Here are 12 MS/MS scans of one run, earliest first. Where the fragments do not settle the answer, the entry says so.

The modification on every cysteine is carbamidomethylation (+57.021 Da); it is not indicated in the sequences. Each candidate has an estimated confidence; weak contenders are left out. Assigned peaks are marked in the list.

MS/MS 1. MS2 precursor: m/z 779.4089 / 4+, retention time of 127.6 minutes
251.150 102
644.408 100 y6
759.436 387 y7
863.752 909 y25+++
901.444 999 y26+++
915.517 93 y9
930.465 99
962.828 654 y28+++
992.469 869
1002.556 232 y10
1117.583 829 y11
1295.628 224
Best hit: KVAIIGYGSQGHAQACNLKDSGVDVTVGLR as its M+1 isotope (moderate); else KVAIIGYGSQGHAQACN(deam)LKDSGVDVTVGLR (very low)
A deamidated peptide is hard to tell from a heavier isotope of the unmodified one.

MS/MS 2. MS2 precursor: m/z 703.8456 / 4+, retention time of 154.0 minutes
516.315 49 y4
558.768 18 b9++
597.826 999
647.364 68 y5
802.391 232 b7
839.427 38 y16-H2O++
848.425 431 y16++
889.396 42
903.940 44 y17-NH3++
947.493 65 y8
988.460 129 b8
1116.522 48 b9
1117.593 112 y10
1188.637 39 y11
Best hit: MQGRDTLWQPGTDHAGIATQMLVER as its M+1 isotope (high)
Order not fixed by the main ion series: M1-L7, P10-H14, G16-I17, A18-Q20, L22-R25

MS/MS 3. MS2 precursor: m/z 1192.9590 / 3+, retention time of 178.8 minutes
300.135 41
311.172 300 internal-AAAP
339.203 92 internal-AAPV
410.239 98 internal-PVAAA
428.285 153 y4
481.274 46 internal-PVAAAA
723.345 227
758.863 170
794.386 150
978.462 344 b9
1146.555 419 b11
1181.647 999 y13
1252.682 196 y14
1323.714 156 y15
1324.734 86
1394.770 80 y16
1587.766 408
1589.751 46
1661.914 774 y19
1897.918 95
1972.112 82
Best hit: TPAAQQFYAPAPM(ox)AAAPAAAPVAAAAPAAEATAAAPALK as its M+2 isotope (very low); else TPAAQQFYAPAPMAAAP(ox)AAAPVAAAAPAAEATAAAPALK as its M+2 isotope (very low)
These differ only in where the modification sits.

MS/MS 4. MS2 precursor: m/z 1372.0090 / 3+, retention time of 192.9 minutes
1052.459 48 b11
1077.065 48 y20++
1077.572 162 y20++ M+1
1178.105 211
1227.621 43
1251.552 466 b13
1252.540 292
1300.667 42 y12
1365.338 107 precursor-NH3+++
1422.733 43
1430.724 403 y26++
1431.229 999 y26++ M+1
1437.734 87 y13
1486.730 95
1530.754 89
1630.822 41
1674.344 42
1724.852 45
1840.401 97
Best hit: YPTAGSSTSAEAQPFYVNSPYGITLAHNGNLTNVEQLAK as its M+3 isotope (very low); else YPTAGSSTSAEAQPFYVN(deam)SPYGITLAHNGNLTNVEQLAK as its M+2 isotope (very low); else YPTAGSSTSAEAQPFYVNSPYGITLAHN(deam)GNLTNVEQLAK as its M+2 isotope (very low)
A deamidated peptide is hard to tell from a heavier isotope of the unmodified one.

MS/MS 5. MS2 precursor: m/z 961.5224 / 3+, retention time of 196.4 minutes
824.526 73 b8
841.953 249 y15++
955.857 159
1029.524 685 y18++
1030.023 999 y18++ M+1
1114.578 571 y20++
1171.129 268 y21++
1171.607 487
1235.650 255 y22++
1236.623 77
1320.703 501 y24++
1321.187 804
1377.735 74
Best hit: KIGLELGLPYDMVYRHPFPGPGLGVR as its M+1 isotope (very low); else KLGLELGLPYDMVYRHPFPGPGLGVR as its M+1 isotope (very low)
The I/L forms fit the peaks equally well.

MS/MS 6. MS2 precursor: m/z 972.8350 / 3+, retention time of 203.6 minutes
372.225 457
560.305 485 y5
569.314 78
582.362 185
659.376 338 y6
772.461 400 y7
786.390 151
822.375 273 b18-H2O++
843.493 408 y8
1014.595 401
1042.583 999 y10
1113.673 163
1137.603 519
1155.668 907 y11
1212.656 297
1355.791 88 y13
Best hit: EVASKANDAAGDGTTTATVLAQAIVNEGLK as its M+1 isotope (low)

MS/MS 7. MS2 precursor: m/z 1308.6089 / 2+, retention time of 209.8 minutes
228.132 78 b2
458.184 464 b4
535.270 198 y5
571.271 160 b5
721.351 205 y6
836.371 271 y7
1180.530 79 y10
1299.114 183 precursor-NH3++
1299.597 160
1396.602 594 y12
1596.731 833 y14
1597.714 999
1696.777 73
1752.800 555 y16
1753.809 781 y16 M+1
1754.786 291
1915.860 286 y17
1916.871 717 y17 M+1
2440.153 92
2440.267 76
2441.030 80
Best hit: NLDDLQYGVSITDACIDWSATEK as its M+2 isotope (very high)
Order not fixed by the main ion series: N1-L2, G8-V9, S10-I11, T12-D13, A14-I16, S19-K23

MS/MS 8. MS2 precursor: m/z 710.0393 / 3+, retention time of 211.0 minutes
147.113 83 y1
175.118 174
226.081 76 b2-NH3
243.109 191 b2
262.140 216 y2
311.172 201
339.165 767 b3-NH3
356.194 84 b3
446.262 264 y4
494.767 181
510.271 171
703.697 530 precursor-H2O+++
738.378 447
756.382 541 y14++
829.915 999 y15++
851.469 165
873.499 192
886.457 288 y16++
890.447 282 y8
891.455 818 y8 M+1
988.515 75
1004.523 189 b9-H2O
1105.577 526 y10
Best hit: QNLLFSATFSKDITDLADK as its M+1 isotope (very high)
Order not fixed by the main ion series: Q1-N2, S6-F9, S10-K11, D12-D15, L16-A17

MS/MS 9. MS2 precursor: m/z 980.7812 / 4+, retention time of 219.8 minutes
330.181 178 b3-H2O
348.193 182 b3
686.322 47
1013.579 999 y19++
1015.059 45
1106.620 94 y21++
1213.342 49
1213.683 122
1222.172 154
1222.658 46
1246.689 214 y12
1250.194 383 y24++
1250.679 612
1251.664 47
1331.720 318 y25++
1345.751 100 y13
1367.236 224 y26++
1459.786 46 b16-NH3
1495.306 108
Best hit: VFTVGGAQAVAALAYGTESVPQVDKIVGPGNIYVATAKR as its M+2 isotope (low); else VFTVGGAQ(deam)AVAALAYGTESVPQVDKIVGPGNIYVATAKR as its M+1 isotope (very low)
A deamidated peptide is hard to tell from a heavier isotope of the unmodified one.

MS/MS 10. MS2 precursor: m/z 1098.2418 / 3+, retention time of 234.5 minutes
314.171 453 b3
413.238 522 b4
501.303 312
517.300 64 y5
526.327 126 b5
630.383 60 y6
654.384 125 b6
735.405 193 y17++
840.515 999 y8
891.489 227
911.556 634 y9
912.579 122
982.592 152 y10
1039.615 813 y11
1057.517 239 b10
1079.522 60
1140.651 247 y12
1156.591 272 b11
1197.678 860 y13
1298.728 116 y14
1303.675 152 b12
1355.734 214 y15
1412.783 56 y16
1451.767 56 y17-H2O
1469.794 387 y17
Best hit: IAEVLQGTNMVFITTGM(ox)GGGTGTGAAPIIAEVAK as its M+1 isotope (very high)
Order not fixed by the main ion series: I1-E3, G7-M10, I13-M17, P27-I28, A30-K34

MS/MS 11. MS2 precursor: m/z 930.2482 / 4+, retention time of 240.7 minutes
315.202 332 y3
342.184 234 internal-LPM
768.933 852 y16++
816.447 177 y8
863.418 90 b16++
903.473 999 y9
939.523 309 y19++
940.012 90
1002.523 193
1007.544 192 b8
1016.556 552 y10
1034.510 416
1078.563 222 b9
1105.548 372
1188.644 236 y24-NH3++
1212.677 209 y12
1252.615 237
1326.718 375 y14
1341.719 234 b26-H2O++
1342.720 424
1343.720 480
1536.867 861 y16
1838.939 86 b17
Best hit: IQCEHLLLATGSSSVELPMLPLGGPVISSTEALAPK as its M+2 isotope (high)
Order not fixed by the main ion series: I1-L8, T10-E16, P18-L20, P21-L22, P25-V26, S29-L33, A34-K36

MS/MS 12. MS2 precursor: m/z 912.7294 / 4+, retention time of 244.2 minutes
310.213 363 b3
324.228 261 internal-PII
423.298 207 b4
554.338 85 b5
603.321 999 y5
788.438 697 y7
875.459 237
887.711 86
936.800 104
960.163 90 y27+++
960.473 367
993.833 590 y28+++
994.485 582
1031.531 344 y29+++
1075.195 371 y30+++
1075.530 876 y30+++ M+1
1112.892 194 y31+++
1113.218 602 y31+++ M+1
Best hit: VPIIMLTASSDEADRVIGLELGADDYLGKPFSPR as its M+2 isotope (low)

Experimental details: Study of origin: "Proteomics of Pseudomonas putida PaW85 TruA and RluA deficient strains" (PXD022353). Species of origin: Pseudomonas putida KT2440. Sample conditions: strain: PaW85 (KT2440 isogenic); material: whole cells; genotype: wild type; medium: M9 glucose + casamino acids; time: mid-log phase. Protein digestion was performed with trypsin. The instrument was LTQ Orbitrap XL.